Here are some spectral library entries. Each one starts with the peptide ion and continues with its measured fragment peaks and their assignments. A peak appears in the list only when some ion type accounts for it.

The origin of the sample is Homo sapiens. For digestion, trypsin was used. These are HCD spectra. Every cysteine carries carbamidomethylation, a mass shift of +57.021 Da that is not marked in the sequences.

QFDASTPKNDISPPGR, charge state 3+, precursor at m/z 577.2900
120.081(11.2) (Imm-F),175.119(10.3) (y(1)),213.627(10.8) (y(4)++),226.155(22.2) (int. PK),
248.139(14.7) (a(2)),259.107(13.2) (b(2)-NH3),286.139(11.6) (int. STP),329.193(22.1) (y(3)),
373.151(8.4) (b(3)-H2O),374.134(25.0) (b(3)-NH3),426.246(64.9) (y(4)),444.188(7.9) (b(4)-H2O),
445.171(13.3) (b(4)-NH3),455.224(18.1) (int. PKND),513.278(100.0) (y(5)),540.794(29.5) (y(10)++),
543.746(13.3) (b(10)-H2O++),568.311(11.7) (int. PKNDI),571.286(34.5) (p-H2O+++),591.322(6.4) (y(11)++),
626.364(25.3) (y(6)),632.265(9.4) (b(6)-H2O),634.836(10.8) (y(12)++),655.341(8.6) (int. PKNDIS),
670.352(10.2) (y(13)++),727.864(21.7) (y(14)++),741.389(15.5) (y(7)),801.405(8.1) (y(15)++),
855.430(27.1) (y(8)),1080.579(10.7) (y(10)),1087.467(25.1) (b(10)-NH3)
Confidence: near certain, 99%

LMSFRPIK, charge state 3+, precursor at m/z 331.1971
112.087(3.3) (Imm-R-NH3),120.081(11.6) (Imm-F),129.102(21.5) (y(1)-H2O),130.086(34.2) (y(1)-NH3),
147.113(29.0) (y(1)),183.150(10.5) (int. PI-CO),191.085(16.5) (int. MS-CO),207.113(26.3) (int. SF-CO),
211.144(4.3) (int. PI),217.137(30.0) (a(2)),219.080(5.6) (int. MS),235.108(3.9) (int. SF),
254.162(3.3) (int. RP),260.197(3.7) (y(2)),304.177(8.0) (int. FR),357.250(14.1) (y(3)),
365.225(3.3) (y(6)-H2O++),373.198(2.5) (int. SFR-H2O),374.229(26.8) (y(6)++),391.209(43.3) (int. SFR),
439.750(7.6) (y(7)++),488.261(6.4) (int. SFRP),495.340(3.5) (y(4)-H2O),496.324(6.7) (y(4)-NH3),
513.351(19.0) (y(4)),514.314(3.5) (int. FRPI),522.249(10.3) (int. MSFR),643.392(5.2) (y(5)-NH3),
660.420(36.6) (y(5)),704.392(20.8) (a(6)),729.440(7.7) (y(6)-H2O),730.426(11.0) (y(6)-NH3),
732.387(6.2) (b(6)),747.452(100.0) (y(6))
Confidence: near certain, 99%

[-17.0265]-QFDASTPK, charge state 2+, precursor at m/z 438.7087
120.081(24.1) (Imm-F),129.102(29.3) (y(1)-H2O),130.086(7.5) (y(1)-NH3),147.113(21.1) (y(1)),
159.077(5.7) (int. AS),187.071(2.9) (int. DA),226.155(25.5) (y(2)-H2O),227.139(3.3) (y(2)-NH3),
231.113(45.2) (a(2)),244.166(100.0) (y(2)),259.107(19.1) (b(2)),345.213(13.8) (y(3)),
374.133(21.9) (b(3)),414.233(4.4) (y(4)-H2O),432.246(15.2) (y(4)),485.273(1.4) (y(5)-H2O),
503.284(22.3) (y(5)),600.299(5.4) (y(6)-H2O),618.310(38.6) (y(6))
Confidence: near certain, 99%

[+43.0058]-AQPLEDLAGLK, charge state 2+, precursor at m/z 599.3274
101.071(67.3) (Imm-Q),102.055(6.0) (Imm-E),115.050(39.2) (b(1)),129.102(25.1) (y(1)-H2O),
130.086(9.4) (y(1)-NH3),143.118(4.0) (int. GL-CO),147.113(23.1) (y(1)),157.133(5.6) (int. LA-CO),
171.113(3.6) (int. GL),183.149(33.8) (int. PL-CO),185.128(4.6) (int. LA),201.123(9.8) (int. DL-CO),
211.144(22.3) (int. PL),215.114(10.2) (a(2)),226.081(7.5) (b(2)-NH3),229.118(4.7) (int. DL),
243.109(26.4) (b(2)),243.134(3.9) (int. LE),260.196(10.0) (y(2)),317.218(12.1) (y(3)),
340.188(19.3) (int. PLE),357.175(3.7) (int. DLAG),388.255(14.1) (y(4)),455.213(12.2) (int. PLED),
478.276(50.0) (y(9)++),501.340(13.2) (y(5)),533.300(16.4) (y(10)-H2O++),568.294(5.7) (int. PLEDL),
616.367(16.7) (y(6)),727.399(4.5) (y(7)-H2O),745.408(35.8) (y(7)),858.493(26.9) (y(8)),
955.545(100.0) (y(9))
Confidence: near certain, 99%